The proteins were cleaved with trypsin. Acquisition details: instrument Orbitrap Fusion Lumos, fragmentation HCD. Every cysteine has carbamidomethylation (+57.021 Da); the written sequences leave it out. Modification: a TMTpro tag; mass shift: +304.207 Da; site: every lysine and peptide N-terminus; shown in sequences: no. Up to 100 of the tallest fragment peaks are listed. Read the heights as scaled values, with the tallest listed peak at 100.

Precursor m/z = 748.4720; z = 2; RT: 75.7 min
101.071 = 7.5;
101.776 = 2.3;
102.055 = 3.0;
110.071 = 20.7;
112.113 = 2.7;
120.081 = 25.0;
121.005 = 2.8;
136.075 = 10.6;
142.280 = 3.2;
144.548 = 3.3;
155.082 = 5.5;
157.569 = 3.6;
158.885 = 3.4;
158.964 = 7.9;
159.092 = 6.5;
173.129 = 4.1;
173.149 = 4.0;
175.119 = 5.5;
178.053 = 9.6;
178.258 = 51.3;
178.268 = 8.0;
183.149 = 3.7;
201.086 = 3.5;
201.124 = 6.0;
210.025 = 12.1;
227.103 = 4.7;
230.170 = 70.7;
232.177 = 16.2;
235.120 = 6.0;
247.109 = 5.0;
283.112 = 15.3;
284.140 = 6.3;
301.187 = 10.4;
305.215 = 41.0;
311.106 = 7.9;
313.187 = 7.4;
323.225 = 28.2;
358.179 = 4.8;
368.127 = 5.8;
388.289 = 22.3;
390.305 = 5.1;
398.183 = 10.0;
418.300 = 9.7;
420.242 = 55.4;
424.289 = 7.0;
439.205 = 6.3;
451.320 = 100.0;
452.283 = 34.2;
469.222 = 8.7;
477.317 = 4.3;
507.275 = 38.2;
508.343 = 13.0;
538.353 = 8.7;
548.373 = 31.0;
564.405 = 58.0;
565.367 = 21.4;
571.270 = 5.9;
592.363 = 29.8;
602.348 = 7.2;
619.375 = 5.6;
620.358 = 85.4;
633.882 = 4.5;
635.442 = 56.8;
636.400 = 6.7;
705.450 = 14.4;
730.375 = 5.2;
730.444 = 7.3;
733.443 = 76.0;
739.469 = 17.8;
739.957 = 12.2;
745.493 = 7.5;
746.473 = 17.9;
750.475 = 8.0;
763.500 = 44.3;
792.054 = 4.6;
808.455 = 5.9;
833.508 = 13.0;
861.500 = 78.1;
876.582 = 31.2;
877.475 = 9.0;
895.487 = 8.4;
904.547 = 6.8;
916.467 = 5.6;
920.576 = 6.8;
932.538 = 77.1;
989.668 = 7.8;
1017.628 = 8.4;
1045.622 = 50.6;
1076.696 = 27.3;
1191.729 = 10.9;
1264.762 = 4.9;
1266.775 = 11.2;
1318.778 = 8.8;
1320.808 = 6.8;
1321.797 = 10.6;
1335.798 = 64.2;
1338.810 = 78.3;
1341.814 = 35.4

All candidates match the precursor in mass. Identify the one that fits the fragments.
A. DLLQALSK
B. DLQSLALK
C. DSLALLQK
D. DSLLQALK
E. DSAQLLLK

D: DSLLQALK.

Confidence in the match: near certain, 99%
Assignments:
101.071 → imm Q
173.129 → SL-CO internal
201.124 → SL internal
305.215 → whole tag
313.187 → LQA internal
420.242 → b1
451.320 → y1
507.275 → b2
564.405 → y2
592.363 → a3
602.348 → b3-H2O
620.358 → b3
635.442 → y3
705.450 → a4
733.443 → b4
739.469 → precursor-H2O++
739.957 → precursor-NH3++
745.493 → y4-H2O
746.473 → y4-NH3
763.500 → y4
833.508 → a5
861.500 → b5
876.582 → y5
904.547 → a6
932.538 → b6
989.668 → y6
1017.628 → a7
1045.622 → b7
1076.696 → y7